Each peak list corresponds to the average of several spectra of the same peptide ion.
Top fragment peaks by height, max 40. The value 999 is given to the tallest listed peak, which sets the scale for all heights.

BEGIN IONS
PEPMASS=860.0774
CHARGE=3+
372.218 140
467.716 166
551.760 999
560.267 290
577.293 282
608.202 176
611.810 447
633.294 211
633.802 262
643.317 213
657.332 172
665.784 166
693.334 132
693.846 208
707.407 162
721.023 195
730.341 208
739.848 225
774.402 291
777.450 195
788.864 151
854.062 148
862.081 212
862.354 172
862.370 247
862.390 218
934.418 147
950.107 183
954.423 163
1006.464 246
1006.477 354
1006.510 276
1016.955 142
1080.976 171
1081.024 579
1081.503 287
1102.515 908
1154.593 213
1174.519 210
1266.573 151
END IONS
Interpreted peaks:
* 467.72 = y8++
* 551.76 = y10++
* 560.27 = y5+
* 577.29 = b11++
* 633.29 = y11++
* 633.80 = y11++ M+1
* 730.34 = b13-NH3++
* 774.40 = y7+
* 777.45 = b8+
* 854.06 = parent-H2O+++
* 934.42 = y8+
* 1006.51 = b10+
* 1102.52 = y10+
Sequence: AAISHLIADNFC[Carbamidomethyl]YPAC[Carbamidomethyl]TIDVNGR (prob. 0.90)
Modifications: carbamidomethylation on C12 and carbamidomethylation on C16; Share of listed intensity explained: 42%; Cleavages seen: 8 of 22; Order not shown by the fragments: A1-A8, D9-N10, P14-A15, T17-I18, D19-R23

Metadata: The sample analysed here came from Zea mays. Fragmentation technique: CID.